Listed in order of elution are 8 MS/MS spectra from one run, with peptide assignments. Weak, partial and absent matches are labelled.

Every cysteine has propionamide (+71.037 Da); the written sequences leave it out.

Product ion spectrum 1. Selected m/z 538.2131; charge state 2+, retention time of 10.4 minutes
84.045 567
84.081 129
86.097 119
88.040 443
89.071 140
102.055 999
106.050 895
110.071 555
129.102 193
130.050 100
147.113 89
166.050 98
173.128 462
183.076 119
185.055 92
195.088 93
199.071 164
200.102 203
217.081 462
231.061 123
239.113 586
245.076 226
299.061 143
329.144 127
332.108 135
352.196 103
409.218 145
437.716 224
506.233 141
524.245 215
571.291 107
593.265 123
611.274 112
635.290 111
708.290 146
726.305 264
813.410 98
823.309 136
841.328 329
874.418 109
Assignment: SYGCSECGK - 0.40
Peak identities: 102.055 immonium E | 84.045 immonium E-H2O | 129.102 y1-H2O | 84.081 immonium K-NH3 | 147.113 y1

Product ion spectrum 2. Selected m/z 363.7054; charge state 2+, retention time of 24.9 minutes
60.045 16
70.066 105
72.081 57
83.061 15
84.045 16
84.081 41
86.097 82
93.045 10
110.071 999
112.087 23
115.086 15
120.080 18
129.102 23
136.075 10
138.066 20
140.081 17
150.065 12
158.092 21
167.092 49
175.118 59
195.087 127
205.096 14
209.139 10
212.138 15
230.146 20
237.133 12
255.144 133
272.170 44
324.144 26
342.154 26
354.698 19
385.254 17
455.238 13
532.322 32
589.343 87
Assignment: SGRPGPR - 0.40
Peak identities: 255.144 y2-NH3 | 70.066 immonium P | 175.118 y1 | 272.170 y2 | 112.087 immonium R-NH3 | 158.092 y1-NH3 | 354.698 parent-H2O++ | 60.045 a1 | 455.238 b5

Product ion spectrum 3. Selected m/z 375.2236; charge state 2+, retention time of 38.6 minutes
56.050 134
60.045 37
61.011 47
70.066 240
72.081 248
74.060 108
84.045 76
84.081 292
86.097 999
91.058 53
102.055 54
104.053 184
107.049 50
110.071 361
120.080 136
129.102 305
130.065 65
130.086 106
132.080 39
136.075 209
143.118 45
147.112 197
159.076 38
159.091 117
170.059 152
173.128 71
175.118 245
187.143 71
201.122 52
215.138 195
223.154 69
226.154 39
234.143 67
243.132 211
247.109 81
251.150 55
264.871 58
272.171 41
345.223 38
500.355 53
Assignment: no reliable match

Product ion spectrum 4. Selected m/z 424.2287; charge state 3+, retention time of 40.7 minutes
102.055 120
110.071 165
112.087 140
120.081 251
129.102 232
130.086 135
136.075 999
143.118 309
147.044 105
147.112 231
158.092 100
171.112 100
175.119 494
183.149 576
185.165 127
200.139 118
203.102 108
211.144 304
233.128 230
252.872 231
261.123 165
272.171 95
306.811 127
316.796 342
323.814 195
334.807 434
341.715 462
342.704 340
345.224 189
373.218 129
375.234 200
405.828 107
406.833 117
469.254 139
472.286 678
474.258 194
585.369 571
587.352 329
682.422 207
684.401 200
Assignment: TDAWLPVAELR - 0.45
Peak identities: 175.119 y1 | 342.704 y6++ | 587.352 y5 | 684.401 y6 | 112.087 immonium R-NH3 | 102.055 immonium E | 158.092 y1-NH3

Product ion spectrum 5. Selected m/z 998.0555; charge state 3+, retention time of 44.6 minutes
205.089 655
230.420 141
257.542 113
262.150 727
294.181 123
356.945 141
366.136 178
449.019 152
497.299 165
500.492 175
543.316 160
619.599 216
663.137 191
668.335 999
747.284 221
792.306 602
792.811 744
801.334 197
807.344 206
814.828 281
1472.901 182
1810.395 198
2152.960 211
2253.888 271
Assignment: unidentified

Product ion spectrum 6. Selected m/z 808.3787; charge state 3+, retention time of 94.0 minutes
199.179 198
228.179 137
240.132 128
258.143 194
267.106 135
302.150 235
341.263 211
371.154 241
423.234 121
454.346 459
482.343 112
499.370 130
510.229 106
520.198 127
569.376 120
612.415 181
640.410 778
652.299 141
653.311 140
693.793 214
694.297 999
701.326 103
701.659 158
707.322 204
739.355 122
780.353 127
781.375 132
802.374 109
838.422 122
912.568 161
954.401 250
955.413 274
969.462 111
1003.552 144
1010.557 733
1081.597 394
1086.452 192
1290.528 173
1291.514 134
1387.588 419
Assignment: no confident match

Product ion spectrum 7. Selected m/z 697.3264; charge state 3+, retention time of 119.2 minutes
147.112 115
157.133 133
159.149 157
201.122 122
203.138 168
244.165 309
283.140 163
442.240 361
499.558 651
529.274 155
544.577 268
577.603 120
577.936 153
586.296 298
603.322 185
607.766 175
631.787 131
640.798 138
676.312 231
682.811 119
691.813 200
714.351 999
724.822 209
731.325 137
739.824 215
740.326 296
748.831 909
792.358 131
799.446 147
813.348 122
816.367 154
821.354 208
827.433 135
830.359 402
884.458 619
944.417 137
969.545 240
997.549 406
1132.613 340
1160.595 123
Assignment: no confident match

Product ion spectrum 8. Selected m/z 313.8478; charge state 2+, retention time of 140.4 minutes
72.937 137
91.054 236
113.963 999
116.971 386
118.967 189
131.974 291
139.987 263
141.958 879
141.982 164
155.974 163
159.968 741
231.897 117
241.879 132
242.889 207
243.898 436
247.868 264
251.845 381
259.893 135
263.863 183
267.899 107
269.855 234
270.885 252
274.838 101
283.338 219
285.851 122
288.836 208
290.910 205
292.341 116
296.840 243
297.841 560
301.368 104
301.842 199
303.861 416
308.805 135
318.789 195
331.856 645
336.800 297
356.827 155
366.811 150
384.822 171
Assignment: no peptide assigned

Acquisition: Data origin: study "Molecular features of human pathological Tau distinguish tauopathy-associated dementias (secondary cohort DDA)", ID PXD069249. Biological source: Homo sapiens. Recorded for this sample: material: brain tissue, Brodmann area 39; extract: sarkosyl-insoluble fraction; clinical group: corticobasal degeneration. Peptides were produced with trypsin as the protease. MS instrument: Q Exactive HF | fragmentation: HCD.